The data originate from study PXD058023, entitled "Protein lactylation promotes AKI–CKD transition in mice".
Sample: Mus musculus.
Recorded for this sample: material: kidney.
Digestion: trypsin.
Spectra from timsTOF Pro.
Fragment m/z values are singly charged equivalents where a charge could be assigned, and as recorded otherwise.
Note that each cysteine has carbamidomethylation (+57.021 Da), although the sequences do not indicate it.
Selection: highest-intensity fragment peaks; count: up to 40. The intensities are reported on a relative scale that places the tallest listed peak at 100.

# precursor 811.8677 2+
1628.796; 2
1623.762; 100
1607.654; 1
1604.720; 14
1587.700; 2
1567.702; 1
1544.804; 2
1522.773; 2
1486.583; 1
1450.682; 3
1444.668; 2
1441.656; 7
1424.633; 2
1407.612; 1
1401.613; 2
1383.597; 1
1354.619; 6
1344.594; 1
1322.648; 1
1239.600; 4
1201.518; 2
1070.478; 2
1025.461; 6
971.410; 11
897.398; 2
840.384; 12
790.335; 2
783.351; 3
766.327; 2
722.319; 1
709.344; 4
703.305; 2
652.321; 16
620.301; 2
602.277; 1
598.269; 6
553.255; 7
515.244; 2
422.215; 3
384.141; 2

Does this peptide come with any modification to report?
Yes. Present: hydroxyisobutyrylation on K11.

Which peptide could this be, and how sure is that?
- HQGVMVGMGQK[hydroxyisobutyryl]DSY	good

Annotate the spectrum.
652.321: b6, 840.384: b8, 971.410: y8, 1441.656: b13, 553.255: b5, 1354.619: b12, 1025.461: b10, 598.269: y4, 709.344: b7, 1239.600: b11, 783.351: y6, 422.215: b4, 1424.633: b13-NH3, 620.301: b11++, 384.141: y3, 515.244: internal-GQK[hydroxyisobutyryl]D, 897.398: b9, 1070.478: y9, 766.327: y6-NH3, 1201.518: y10

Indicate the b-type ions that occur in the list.
b4, b5, b6, b7, b8, b9, b10, b11, b12 and b13.

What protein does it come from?
Actin, cytoplasmic 2 (Actg1, P63260), residues 40 to 53 (shared; other genes: 6).

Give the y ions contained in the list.
y3, y4, y6, y8, y9 and y10.